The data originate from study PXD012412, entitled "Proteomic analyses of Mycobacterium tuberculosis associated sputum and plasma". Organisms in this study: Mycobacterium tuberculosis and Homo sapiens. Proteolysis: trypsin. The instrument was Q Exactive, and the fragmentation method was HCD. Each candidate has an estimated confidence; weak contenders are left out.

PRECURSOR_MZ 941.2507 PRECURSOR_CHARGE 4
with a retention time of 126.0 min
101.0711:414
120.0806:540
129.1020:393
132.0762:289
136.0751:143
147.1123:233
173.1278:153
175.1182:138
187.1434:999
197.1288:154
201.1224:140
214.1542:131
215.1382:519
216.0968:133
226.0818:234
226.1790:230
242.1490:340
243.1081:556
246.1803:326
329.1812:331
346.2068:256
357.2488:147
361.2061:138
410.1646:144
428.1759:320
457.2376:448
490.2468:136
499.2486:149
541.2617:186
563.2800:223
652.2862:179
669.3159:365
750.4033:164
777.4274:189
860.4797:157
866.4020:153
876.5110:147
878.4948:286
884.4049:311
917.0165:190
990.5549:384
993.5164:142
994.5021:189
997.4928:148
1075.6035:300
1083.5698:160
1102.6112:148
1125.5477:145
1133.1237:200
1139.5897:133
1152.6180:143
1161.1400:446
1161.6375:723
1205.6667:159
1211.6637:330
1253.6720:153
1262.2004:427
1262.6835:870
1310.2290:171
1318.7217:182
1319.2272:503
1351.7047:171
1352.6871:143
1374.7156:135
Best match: TLNQPDSQLQLTTGNGLFLSEGLKLVDKFLEDVK selected as M+1
Assignment confidence: tentative, 50%
Runners-up: TLNQPDSQLQLTTGN(+0.98)GLFLSEGLKLVDKFLEDVK [doubtful, 35%]
The extra dalton could be deamidation or an isotope peak.
Ion assignments, assuming the first: immonium Q (101.0711); immonium F (120.0806); y1-H2O (129.1020); y1 (147.1123); int LS-CO (173.1278); a2 (187.1434); b2-H2O (197.1288); int LS (201.1224); int QL-CO (214.1542); b2 (215.1382); int SQ (216.0968); int QL (242.1490); int NQ (243.1081); y2 (246.1803); b3 (329.1812); y3 (361.2061); int QPDS (428.1759); b4 (457.2376); y4 (490.2468); int PDSQL (541.2617); b6-NH3 (652.2862); b6 (669.3159); y6 (750.4033); y15^2 (860.4797); b8-H2O (866.4020); y7 (878.4948); b8 (884.4049); y16^2 (917.0165); y17^2 (990.5549); y8 (993.5164); b9 (997.4928); y19^2 (1075.6035); b10 (1125.5477); y21-NH3^2 (1152.6180); y21^2 (1161.1400); y21^2 isotope (1161.6375); y10 (1205.6667); y22^2 (1211.6637); y23-NH3^2 (1253.6720); y23^2 (1262.2004); y24-NH3^2 (1310.2290); y24^2 (1318.7217); y24^2 isotope (1319.2272)